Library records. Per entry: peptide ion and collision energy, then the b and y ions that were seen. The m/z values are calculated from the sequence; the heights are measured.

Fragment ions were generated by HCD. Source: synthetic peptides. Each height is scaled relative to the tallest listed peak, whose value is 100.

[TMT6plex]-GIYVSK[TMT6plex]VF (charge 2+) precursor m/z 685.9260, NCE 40
productMz = 971.576 intensity = 23 label = y6
productMz = 808.513 intensity = 24 label = y5
productMz = 749.440 intensity = 34 label = b5
productMz = 709.445 intensity = 57 label = y4
productMz = 662.407 intensity = 68 label = b4
productMz = 622.413 intensity = 22 label = y3
productMz = 603.387 intensity = 19 label = b7++
productMz = 563.339 intensity = 100 label = b3
productMz = 553.852 intensity = 54 label = b6++
productMz = 400.276 intensity = 80 label = b2
productMz = 287.192 intensity = 67 label = b1
productMz = 166.086 intensity = 8 label = y1

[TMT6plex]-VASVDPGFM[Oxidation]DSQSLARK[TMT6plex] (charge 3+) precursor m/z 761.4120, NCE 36
productMz = 1264.608 intensity = 1 label = b10
productMz = 1133.648 intensity = 2 label = y8
productMz = 1018.621 intensity = 6 label = y7
productMz = 1002.546 intensity = 5 label = b8
productMz = 977.499 intensity = 4 label = y16++
productMz = 855.477 intensity = 8 label = b7
productMz = 848.930 intensity = 1 label = y13++
productMz = 803.530 intensity = 2 label = y5
productMz = 791.416 intensity = 33 label = y12++
productMz = 701.403 intensity = 100 label = b5
productMz = 603.414 intensity = 2 label = y3
productMz = 586.376 intensity = 14 label = b4
productMz = 567.327 intensity = 4 label = y8++
productMz = 509.814 intensity = 46 label = y7++
productMz = 487.308 intensity = 13 label = b3
productMz = 466.298 intensity = 4 label = y6++
productMz = 402.269 intensity = 1 label = y5++
productMz = 400.276 intensity = 12 label = b2
productMz = 376.276 intensity = 12 label = y1
productMz = 358.753 intensity = 2 label = y4++
productMz = 329.239 intensity = 20 label = b1

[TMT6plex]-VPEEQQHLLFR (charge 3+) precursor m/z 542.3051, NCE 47
productMz = 941.532 intensity = 2 label = y7
productMz = 940.494 intensity = 3 label = b6
productMz = 813.473 intensity = 5 label = y6
productMz = 812.435 intensity = 6 label = b5
productMz = 685.414 intensity = 17 label = y5
productMz = 684.377 intensity = 16 label = b4
productMz = 555.334 intensity = 36 label = b3
productMz = 548.355 intensity = 27 label = y4
productMz = 435.271 intensity = 22 label = y3
productMz = 426.291 intensity = 4 label = b2
productMz = 343.211 intensity = 4 label = y5++
productMz = 329.239 intensity = 100 label = b1
productMz = 322.187 intensity = 13 label = y2
productMz = 175.119 intensity = 30 label = y1

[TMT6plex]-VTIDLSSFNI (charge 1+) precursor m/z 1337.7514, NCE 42
productMz = 858.513 intensity = 6 label = b6
productMz = 771.481 intensity = 9 label = b5
productMz = 658.397 intensity = 100 label = b4
productMz = 543.370 intensity = 12 label = b3
productMz = 430.286 intensity = 63 label = b2
productMz = 329.239 intensity = 72 label = b1

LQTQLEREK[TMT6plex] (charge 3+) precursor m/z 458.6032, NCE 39
productMz = 790.462 intensity = 2 label = y4
productMz = 630.859 intensity = 34 label = y8++
productMz = 566.830 intensity = 100 label = y7++
productMz = 516.306 intensity = 13 label = y6++
productMz = 505.318 intensity = 7 label = y2
productMz = 452.277 intensity = 12 label = y5++
productMz = 395.735 intensity = 8 label = y4++
productMz = 376.276 intensity = 21 label = y1
productMz = 331.213 intensity = 12 label = y3++
productMz = 242.150 intensity = 10 label = b2

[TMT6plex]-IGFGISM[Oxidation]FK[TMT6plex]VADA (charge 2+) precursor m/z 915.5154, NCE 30
productMz = 1487.777 intensity = 14 label = y12
productMz = 1430.755 intensity = 3 label = y11
productMz = 1283.687 intensity = 7 label = y10
productMz = 1226.665 intensity = 2 label = y9
productMz = 1113.581 intensity = 7 label = y8
productMz = 1098.586 intensity = 2 label = b8
productMz = 1026.549 intensity = 2 label = y7
productMz = 951.517 intensity = 3 label = b7
productMz = 879.514 intensity = 10 label = y6
productMz = 870.992 intensity = 100 label = b12++
productMz = 813.478 intensity = 21 label = b11++
productMz = 804.482 intensity = 10 label = b6
productMz = 777.960 intensity = 27 label = b10++
productMz = 744.392 intensity = 1 label = y12++
productMz = 732.445 intensity = 9 label = y5
productMz = 728.425 intensity = 19 label = b9++
productMz = 717.450 intensity = 15 label = b5
productMz = 604.366 intensity = 9 label = b4
productMz = 547.344 intensity = 15 label = b3
productMz = 400.276 intensity = 12 label = b2
productMz = 343.254 intensity = 33 label = b1

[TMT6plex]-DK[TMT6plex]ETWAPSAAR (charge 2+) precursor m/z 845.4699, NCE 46
productMz = 1345.743 intensity = 12 label = y10
productMz = 1118.625 intensity = 11 label = b5
productMz = 988.485 intensity = 11 label = y9
productMz = 932.545 intensity = 26 label = b4
productMz = 859.442 intensity = 29 label = y8
productMz = 831.498 intensity = 23 label = b3
productMz = 758.394 intensity = 25 label = y7
productMz = 702.455 intensity = 12 label = b2
productMz = 687.377 intensity = 5 label = b8++
productMz = 673.375 intensity = 11 label = y10++
productMz = 595.335 intensity = 20 label = b6++
productMz = 572.315 intensity = 24 label = y6
productMz = 559.816 intensity = 25 label = b5++
productMz = 501.278 intensity = 47 label = y5
productMz = 404.225 intensity = 5 label = y4
productMz = 345.197 intensity = 40 label = b1
productMz = 317.193 intensity = 12 label = y3
productMz = 246.156 intensity = 9 label = y2
productMz = 175.119 intensity = 100 label = y1

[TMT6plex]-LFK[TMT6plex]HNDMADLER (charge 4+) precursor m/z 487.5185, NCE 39
productMz = 963.420 intensity = 2 label = y8
productMz = 849.377 intensity = 4 label = y7
productMz = 765.911 intensity = 2 label = b9++
productMz = 734.350 intensity = 9 label = y6
productMz = 607.358 intensity = 12 label = b6++
productMz = 603.310 intensity = 24 label = y5
productMz = 549.845 intensity = 4 label = b5++
productMz = 532.273 intensity = 20 label = y4
productMz = 510.943 intensity = 2 label = b9+++
productMz = 492.823 intensity = 29 label = b4++
productMz = 490.323 intensity = 6 label = b2
productMz = 448.921 intensity = 1 label = b7+++
productMz = 424.294 intensity = 100 label = b3++
productMz = 417.246 intensity = 33 label = y3
productMz = 405.241 intensity = 95 label = b6+++
productMz = 366.899 intensity = 20 label = b5+++
productMz = 343.254 intensity = 10 label = b1
productMz = 328.885 intensity = 9 label = b4+++
productMz = 304.162 intensity = 6 label = y2
productMz = 175.119 intensity = 22 label = y1

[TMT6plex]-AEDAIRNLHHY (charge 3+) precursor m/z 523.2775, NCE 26
productMz = 693.876 intensity = 6 label = b10++
productMz = 625.346 intensity = 100 label = b9++
productMz = 616.314 intensity = 2 label = b4
productMz = 556.817 intensity = 6 label = b8++
productMz = 545.277 intensity = 10 label = b3
productMz = 512.278 intensity = 9 label = y8++
productMz = 500.275 intensity = 2 label = b7++
productMz = 443.253 intensity = 1 label = b6++
productMz = 319.140 intensity = 15 label = y2
productMz = 182.081 intensity = 2 label = y1

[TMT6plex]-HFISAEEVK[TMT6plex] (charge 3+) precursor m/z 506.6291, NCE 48
productMz = 804.466 intensity = 1 label = y5
productMz = 785.451 intensity = 2 label = b5
productMz = 733.429 intensity = 3 label = y4
productMz = 714.414 intensity = 5 label = b4
productMz = 627.382 intensity = 7 label = b3
productMz = 604.387 intensity = 9 label = y3
productMz = 514.298 intensity = 45 label = b2
productMz = 475.344 intensity = 21 label = y2
productMz = 376.276 intensity = 51 label = y1
productMz = 367.229 intensity = 100 label = b1
productMz = 357.710 intensity = 5 label = b4++
productMz = 257.652 intensity = 4 label = b2++
productMz = 184.118 intensity = 5 label = b1++

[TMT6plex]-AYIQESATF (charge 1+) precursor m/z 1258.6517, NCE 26
productMz = 1093.573 intensity = 93 label = b8
productMz = 992.525 intensity = 100 label = b7
productMz = 958.452 intensity = 3 label = y8
productMz = 921.488 intensity = 73 label = b6
productMz = 834.456 intensity = 97 label = b5
productMz = 795.388 intensity = 2 label = y7
productMz = 705.413 intensity = 57 label = b4
productMz = 682.304 intensity = 3 label = y6
productMz = 577.355 intensity = 65 label = b3
productMz = 464.271 intensity = 40 label = b2
productMz = 301.207 intensity = 15 label = b1

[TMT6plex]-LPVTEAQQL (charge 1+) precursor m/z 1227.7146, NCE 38
productMz = 1096.620 intensity = 1 label = b8
productMz = 968.561 intensity = 5 label = b7
productMz = 885.468 intensity = 1 label = y8
productMz = 840.503 intensity = 11 label = b6
productMz = 769.466 intensity = 24 label = b5
productMz = 640.423 intensity = 15 label = b4
productMz = 539.375 intensity = 21 label = b3
productMz = 440.307 intensity = 18 label = b2
productMz = 343.254 intensity = 100 label = b1
productMz = 260.160 intensity = 3 label = y2

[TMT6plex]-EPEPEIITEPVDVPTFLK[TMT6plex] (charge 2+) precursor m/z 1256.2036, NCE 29
productMz = 1927.099 intensity = 12 label = y15
productMz = 1875.979 intensity = 1 label = b15
productMz = 1701.004 intensity = 6 label = y13
productMz = 1677.878 intensity = 21 label = b13
productMz = 1587.920 intensity = 17 label = y12
productMz = 1578.810 intensity = 32 label = b12
productMz = 1474.835 intensity = 27 label = y11
productMz = 1463.783 intensity = 6 label = b11
productMz = 1373.788 intensity = 13 label = y10
productMz = 1364.715 intensity = 2 label = b10
productMz = 1267.662 intensity = 54 label = b9
productMz = 1244.745 intensity = 80 label = y9
productMz = 1147.692 intensity = 3 label = y8
productMz = 1138.619 intensity = 13 label = b8
productMz = 1077.101 intensity = 15 label = y17++
productMz = 1048.624 intensity = 15 label = y7
productMz = 1037.572 intensity = 34 label = b7
productMz = 964.053 intensity = 5 label = y15++
productMz = 933.597 intensity = 64 label = y6
productMz = 924.488 intensity = 35 label = b6
productMz = 834.529 intensity = 100 label = y5
productMz = 811.404 intensity = 27 label = b5
productMz = 737.476 intensity = 2 label = y4
productMz = 682.361 intensity = 2 label = b4
productMz = 636.428 intensity = 13 label = y3
productMz = 585.308 intensity = 62 label = b3
productMz = 489.360 intensity = 16 label = y2
productMz = 456.266 intensity = 4 label = b2
productMz = 376.276 intensity = 38 label = y1
productMz = 359.213 intensity = 76 label = b1